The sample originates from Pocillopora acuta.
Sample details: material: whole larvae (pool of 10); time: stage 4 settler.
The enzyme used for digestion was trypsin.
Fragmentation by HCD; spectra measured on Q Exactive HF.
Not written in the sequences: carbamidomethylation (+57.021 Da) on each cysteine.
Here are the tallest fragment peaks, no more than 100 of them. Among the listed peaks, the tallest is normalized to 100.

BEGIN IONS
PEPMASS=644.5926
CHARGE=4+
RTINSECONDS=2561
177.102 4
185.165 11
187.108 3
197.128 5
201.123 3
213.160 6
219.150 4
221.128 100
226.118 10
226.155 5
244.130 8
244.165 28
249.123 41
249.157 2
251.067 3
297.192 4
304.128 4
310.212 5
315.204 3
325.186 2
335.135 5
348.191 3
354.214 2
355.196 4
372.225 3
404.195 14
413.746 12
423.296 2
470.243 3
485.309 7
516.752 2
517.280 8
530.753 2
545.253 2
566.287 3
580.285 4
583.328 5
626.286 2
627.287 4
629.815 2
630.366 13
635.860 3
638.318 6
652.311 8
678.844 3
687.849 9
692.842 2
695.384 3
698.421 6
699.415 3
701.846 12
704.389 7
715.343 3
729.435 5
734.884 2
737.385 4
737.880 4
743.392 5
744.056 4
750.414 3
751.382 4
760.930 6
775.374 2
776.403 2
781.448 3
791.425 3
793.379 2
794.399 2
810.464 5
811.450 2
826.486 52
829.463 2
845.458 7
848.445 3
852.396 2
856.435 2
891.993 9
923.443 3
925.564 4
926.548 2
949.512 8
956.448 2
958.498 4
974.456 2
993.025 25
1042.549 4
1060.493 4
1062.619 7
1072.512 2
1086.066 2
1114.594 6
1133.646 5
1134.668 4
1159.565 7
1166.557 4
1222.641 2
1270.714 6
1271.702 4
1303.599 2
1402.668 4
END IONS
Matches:
1. TFVGSVSDYVLHHAHVPVIICPK - very strong, 99%
Modifications: only the fixed ones
Molecular formula: C119H183N31O31S
Calculated monoisotopic mass: 2574.3417 Da
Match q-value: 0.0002
Residues the ladder does not order: T1-F2, P22-K23
Peak assignments: 185.165 int(VL-CO) | 187.108 int(SV) | 197.128 int(VP) | 213.160 int(VL) | 221.128 a(2) | 226.118 int(VGS-H2O) | 226.155 y(2)-H2O | 244.130 int(VGS) | 244.165 y(2) | 249.123 b(2) | 310.212 int(PVI) | 348.191 b(3) | 404.195 y(3) | 413.746 y(7)++ | 423.296 int(PVII) | 517.280 y(4) | 583.328 int(PVIIC) | 630.366 y(5) | 635.860 y(11)++ | 695.384 y(18)+++ | 704.389 y(12)++ | 729.435 y(6) | 743.392 y(20)+++ | 760.930 y(13)++ | 775.374 b(8)-H2O | 793.379 b(8) | 810.464 y(14)++ | 826.486 y(7) | 891.993 y(15)++ | 925.564 y(8) | 949.512 y(16)++ | 956.448 b(9) | 993.025 y(17)++ | 1042.549 y(18)++ | 1062.619 y(9) | 1086.066 y(19)++ | 1114.594 y(20)++ | 1133.646 y(10) | 1270.714 y(11)